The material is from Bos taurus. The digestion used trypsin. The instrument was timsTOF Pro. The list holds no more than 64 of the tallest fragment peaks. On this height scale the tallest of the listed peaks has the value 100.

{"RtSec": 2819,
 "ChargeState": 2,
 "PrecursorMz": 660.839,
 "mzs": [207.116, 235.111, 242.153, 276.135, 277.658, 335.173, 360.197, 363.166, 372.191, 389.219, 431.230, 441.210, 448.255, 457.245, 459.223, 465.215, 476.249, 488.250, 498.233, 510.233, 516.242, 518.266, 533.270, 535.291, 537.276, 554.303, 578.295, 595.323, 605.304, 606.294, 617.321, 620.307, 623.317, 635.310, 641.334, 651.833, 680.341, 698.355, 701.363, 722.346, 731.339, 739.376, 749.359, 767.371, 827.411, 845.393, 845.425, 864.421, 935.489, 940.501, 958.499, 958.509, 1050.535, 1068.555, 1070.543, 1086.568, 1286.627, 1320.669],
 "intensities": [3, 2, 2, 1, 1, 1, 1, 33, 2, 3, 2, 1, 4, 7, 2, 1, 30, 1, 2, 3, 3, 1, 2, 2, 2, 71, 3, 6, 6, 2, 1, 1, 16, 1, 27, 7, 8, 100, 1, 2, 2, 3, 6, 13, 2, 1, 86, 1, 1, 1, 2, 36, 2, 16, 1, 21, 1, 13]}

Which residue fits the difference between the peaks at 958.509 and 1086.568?
The match is glutamine (Q): gap 128.059, residue mass 128.059.

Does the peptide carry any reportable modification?
None to report.

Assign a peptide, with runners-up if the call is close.
SFQLFGSPPGQR - 0.99

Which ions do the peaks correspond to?
internal-FQ = 276.14 | a3 = 335.17 | y3 = 360.20 | b3 = 363.17 | internal-FQL = 389.22 | a4 = 448.26 | b4-17 = 459.22 | b4 = 476.25 | y5-17 = 537.28 | y5 = 554.30 | a5 = 595.32 | b5-18 = 605.30 | b5-17 = 606.29 | y11^2 = 617.32 | b5 = 623.32 | y6 = 641.33 | parent-18^2 = 651.83 | b6 = 680.34 | y7 = 698.36 | a7 = 739.38 | b7-18 = 749.36 | b7 = 767.37 | y8-18 = 827.41 | y8 = 845.43 | b8 = 864.42 | y9-18 = 940.50 | y9 = 958.51 | y10-18 = 1068.56 | y10 = 1086.57 | parent = 1320.67

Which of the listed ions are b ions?
b3, b4, b5, b6, b7 and b8.

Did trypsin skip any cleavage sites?
No.

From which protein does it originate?
Lactotransferrin (LTF, P24627), residues 304 to 315 (shared; other genes: 6).